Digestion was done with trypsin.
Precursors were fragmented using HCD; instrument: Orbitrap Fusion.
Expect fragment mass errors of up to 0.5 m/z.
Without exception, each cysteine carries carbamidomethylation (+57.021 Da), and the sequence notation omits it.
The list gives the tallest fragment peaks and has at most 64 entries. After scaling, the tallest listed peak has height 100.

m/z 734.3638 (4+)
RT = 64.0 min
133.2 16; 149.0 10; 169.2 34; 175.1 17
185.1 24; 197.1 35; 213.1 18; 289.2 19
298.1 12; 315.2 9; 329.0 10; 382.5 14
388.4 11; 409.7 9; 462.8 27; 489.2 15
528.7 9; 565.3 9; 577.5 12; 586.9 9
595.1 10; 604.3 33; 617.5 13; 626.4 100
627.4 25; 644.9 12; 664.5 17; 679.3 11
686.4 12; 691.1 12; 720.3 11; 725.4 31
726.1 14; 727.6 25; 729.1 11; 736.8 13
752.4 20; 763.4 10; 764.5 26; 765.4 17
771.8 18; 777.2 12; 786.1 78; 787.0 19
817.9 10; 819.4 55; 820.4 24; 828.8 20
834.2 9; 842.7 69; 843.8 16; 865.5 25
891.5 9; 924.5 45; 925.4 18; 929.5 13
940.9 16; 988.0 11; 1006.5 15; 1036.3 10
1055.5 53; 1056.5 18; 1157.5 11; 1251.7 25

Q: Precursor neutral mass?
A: By the relation M = (m/z − 1.00728) × 4, M is 2933.426 Da.

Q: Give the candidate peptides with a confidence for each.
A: IVWKYEPKQDPSVIPVMCCDTVNR, confident

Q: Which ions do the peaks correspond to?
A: 175.1 [y1] | 213.1 [b2] | 289.2 [y2] | 388.4 [y3] | 462.8 [y7^2] | 489.2 [y4] | 586.9 [b9^2] | 604.3 [y5] | 626.4 [y10^2] | 727.6 [b12-18^2] | 736.8 [b12^2] | 764.5 [y6] | 777.2 [b13-18^2] | 786.1 [b13^2] | 819.4 [b6] | 820.4 [b6 iso1] | 842.7 [b14^2] | 891.5 [b15^2] | 924.5 [y7] | 925.4 [y7 iso1] | 940.9 [b16^2] | 1006.5 [b17^2] | 1055.5 [y8] | 1056.5 [y8 iso1] | 1251.7 [y10]